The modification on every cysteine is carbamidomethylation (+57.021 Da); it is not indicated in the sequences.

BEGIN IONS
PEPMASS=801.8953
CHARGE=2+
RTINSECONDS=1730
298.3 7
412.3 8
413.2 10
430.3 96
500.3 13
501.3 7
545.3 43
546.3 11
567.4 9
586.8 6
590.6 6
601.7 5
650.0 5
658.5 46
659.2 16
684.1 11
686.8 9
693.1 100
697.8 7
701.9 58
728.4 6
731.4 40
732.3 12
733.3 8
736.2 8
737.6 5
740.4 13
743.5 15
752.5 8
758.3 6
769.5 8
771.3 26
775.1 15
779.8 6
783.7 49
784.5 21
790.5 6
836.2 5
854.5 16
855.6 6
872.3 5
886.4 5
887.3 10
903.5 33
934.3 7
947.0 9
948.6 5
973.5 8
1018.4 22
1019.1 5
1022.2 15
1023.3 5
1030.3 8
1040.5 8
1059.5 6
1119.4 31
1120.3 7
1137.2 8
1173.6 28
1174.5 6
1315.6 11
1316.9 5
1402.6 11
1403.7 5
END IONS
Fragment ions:
412.3: y4-H2O
413.2: y4-NH3
430.3: y4
545.3: y5
546.3: y5 13C
567.4: b6-H2O
658.5: y12^2
693.1: y13-H2O^2
701.9: y13^2
731.4: y6
732.3: y6 13C
743.5: y14-H2O^2
752.5: y14^2
854.5: b9-H2O
855.6: b9-H2O 13C
872.3: b9
886.4: y8-NH3
903.5: y8
1018.4: y9
1040.5: b10-H2O
1119.4: y10
1120.3: y10 13C
1173.6: b11
1174.5: b11 13C
1315.6: y12
1402.6: y13
1403.7: y13 13C
Plausible peptides:
- VTSPVTDTAWDPTGR (0.99)
PTMs: none | Chemical formula: C69H107N19O25 | Precursor mass error: +4.7 ppm | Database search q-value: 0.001 | Species: Trypanosoma brucei | Residues the ladder does not order: P4-V5, T8-A9, P12-R15

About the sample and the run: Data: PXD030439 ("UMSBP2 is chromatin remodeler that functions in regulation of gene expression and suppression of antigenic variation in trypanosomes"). Species: Trypanosoma brucei. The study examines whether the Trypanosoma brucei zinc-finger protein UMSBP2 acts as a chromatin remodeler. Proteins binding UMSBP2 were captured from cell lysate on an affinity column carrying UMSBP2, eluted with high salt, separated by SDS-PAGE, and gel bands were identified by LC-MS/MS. Experimental condition: material: cell lysate; treatment: affinity pull-down with TbUMSBP2 bait; extract: high-salt eluate, SDS-PAGE gel band, tryptic digest. Digestion: trypsin. Fragmentation was carried out by CID, with LTQ Orbitrap as the instrument. Fragment masses are of low resolution, good to about 0.5 m/z.